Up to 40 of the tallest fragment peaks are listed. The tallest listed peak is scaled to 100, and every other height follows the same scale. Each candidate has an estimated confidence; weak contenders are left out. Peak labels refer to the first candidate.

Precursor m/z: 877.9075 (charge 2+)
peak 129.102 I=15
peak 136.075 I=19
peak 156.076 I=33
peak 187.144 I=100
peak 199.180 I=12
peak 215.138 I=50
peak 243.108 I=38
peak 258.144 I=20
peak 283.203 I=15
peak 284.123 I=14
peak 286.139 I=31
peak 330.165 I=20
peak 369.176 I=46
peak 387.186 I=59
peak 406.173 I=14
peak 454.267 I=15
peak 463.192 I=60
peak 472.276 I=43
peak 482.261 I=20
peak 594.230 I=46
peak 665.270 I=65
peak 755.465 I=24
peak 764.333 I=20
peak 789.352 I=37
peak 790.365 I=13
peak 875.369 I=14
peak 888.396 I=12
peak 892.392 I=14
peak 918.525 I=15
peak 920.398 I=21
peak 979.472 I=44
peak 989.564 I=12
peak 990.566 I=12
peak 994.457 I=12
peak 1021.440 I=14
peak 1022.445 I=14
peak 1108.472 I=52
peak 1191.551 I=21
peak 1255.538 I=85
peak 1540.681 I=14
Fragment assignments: 136.075 = imm. Y, 156.076 = y1, 187.144 = a2, 215.138 = b2, 243.108 = y2, 286.139 = int LDG, 330.165 = b3, 369.176 = b4-H2O, 387.186 = b4, 406.173 = y3, 463.192 = y4, 482.261 = b5-H2O, 594.230 = y5, 665.270 = y6, 764.333 = y7, 875.369 = y8-NH3, 892.392 = y8, 1021.440 = y9, 1022.445 = y9 13C, 1108.472 = y10, 1255.538 = y11, 1540.681 = y14
Candidates: {"TLDGIFSEQVAMGYSH": "99%"}
Formula: C77H115N19O26S
Mass error: +1.3 ppm
Taxon: Homo sapiens
Stretches of unproven order: T1-L2

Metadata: In terms of species, the sample is from Homo sapiens. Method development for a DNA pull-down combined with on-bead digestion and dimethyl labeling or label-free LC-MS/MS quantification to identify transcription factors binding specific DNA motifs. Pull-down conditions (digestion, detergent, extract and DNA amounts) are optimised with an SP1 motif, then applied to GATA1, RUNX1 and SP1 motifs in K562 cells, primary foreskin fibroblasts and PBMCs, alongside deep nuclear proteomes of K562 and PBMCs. Experimental condition: strain: K562; treatment: none (nuclear proteome); extract: nuclear extract, FASP digest; method: label-free, SAX fractionation; fraction: SAX pH 3. MS/MS fragmentation: HCD.